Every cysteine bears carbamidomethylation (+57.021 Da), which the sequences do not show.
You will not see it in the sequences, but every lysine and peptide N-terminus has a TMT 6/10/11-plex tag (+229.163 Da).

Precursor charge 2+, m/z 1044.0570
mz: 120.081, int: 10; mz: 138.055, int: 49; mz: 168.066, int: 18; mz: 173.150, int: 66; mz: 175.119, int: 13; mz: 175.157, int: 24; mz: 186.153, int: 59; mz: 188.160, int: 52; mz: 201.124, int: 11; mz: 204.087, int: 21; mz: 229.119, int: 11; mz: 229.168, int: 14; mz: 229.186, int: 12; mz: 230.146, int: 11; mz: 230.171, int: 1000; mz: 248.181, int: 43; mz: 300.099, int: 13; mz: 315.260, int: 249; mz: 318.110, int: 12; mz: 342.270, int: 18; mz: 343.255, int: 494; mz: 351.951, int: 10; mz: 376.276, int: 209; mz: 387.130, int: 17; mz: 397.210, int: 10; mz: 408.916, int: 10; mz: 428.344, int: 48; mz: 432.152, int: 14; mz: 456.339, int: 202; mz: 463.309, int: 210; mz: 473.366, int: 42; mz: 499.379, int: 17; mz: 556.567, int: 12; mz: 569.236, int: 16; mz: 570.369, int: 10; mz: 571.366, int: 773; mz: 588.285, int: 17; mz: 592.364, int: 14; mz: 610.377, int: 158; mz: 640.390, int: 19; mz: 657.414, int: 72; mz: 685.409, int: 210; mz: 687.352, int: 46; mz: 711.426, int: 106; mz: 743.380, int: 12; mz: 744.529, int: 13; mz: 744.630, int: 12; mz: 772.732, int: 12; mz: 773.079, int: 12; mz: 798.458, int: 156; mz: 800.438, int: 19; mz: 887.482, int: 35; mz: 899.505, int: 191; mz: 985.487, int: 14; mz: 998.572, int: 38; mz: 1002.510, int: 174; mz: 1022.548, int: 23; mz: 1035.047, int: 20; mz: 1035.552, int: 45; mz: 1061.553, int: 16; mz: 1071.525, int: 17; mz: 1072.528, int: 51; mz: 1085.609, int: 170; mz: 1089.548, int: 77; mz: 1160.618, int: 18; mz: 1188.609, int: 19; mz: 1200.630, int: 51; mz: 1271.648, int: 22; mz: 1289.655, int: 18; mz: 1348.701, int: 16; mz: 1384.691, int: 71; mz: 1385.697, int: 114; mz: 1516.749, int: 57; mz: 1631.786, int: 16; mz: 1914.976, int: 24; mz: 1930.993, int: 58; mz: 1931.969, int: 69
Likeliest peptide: LLDNW[Oxidation]DSVTSTFSK - fairly high
Modified residues: oxidation on W5; Molecular formula: C88[13C]8H149N19[15N]2O30; Precursor mass error: +0.3 ppm; Backbone bonds with an ion: 13 of 13; Protein: Apolipoprotein A-I (APOA1, P02647); Protein's organism: Homo sapiens; Measured neutral mass: 2086.099 Da; Residues the ladder does not order: none
Interpreted peaks: 376.276 [y1]; 463.309 [y2]; 610.377 [y3]; 711.426 [y4]; 798.458 [y5]; 899.505 [y6]; 998.572 [y7]; 1085.609 [y8]; 1200.630 [y9]; 1516.749 [y11]; 1631.786 [y12]; 343.255 [b1]; 456.339 [b2]; 571.366 [b3]; 685.409 [b4]; 887.482 [b5]; 1002.510 [b6]; 1089.548 [b7]; 1188.609 [b8]; 1289.655 [b9]; 592.364 [y3-H2O]; 1384.691 [y10-H2O]; 985.487 [b6-NH3]; 1071.525 [b7-H2O]; 1271.648 [b9-H2O]; 315.260 [a1]; 428.344 [a2]; 657.414 [a4]; 1061.553 [a7]; 1160.618 [a8]; 1035.047 [precursor-H2O²⁺]; 1035.552 [precursor-NH3²⁺]; 201.124 [internal VT]; 229.119 [internal LD]; 318.110 [internal W[Oxidation]D]; 432.152 [internal DNW[Oxidation]]; 120.081 [immonium F]; 230.171 [tag ion]; 1385.697 [y10-H2O+i]

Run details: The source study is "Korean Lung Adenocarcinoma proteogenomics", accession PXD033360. The sample was prepared from Homo sapiens. Experimental condition: material: lung tissue; clinical group: never-smoker lung adenocarcinoma without EGFR or ALK alteration; extract: tryptic peptides, high-pH reversed-phase fraction, global proteome; fraction: 6. enzyme=trypsin. How were the spectra acquired? On Q Exactive, using HCD.